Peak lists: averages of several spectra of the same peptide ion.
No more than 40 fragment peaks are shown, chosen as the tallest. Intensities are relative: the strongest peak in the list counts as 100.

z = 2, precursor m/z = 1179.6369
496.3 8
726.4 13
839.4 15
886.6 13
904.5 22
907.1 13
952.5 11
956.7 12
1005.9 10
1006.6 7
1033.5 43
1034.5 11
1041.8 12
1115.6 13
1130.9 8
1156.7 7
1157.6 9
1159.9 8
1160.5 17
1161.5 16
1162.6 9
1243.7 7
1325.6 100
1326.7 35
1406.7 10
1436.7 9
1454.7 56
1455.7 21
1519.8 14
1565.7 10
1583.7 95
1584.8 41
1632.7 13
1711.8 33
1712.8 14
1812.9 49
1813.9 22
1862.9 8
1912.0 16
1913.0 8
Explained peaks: 496.3 = y4; 726.4 = y6 +TE; 839.4 = y7 +I; 952.5 = y8 +I; 1115.6 = y9 +Y; 1325.6 = y11 +PI; 1454.7 = y12 +E; 1583.7 = y13 +E; 1711.8 = y14 +K; 1812.9 = y15 +T; 907.1 = y15^2+; 1912.0 = y16 +V; 956.7 = y16^2+; 1041.8 = y18^2+ +AV; 904.5 = b8; 1033.5 = b9 +E; 1243.7 = b11 +PI; 1406.7 = b12 +Y; 1519.8 = b13 +I; 1862.9 = b16 +ITE; 1436.7 = y12-H2O; 1565.7 = y13-H2O; 886.6 = b8-H2O; 1005.9 = y17^2+ or b17^2+; 1034.5 = b9 isotope; 1326.7 = y11 isotope; 1455.7 = y12 isotope; 1584.8 = y13 isotope; 1712.8 = y14 isotope; 1813.9 = y15 isotope; 1913.0 = y16 isotope
Rank 1: LYAVVTKEEPIYIITEFMAK
Probability correct: 99%
Competing matches: nothing close
Share of listed intensity explained: 89%
Cleavages seen: 12 of 19
Protein: Tyrosine-protein kinase Lyn (Lyn, Q07014)
Position in protein: 305-324
Species: Rattus norvegicus
Order not fixed by the main ion series: L1-Y2, A3-V4, P10-I11, T15-E16, F17-K20

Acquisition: Organism: Rattus norvegicus. Ions fragmented via CID. MS2 resolution: low (0.5 m/z tolerance).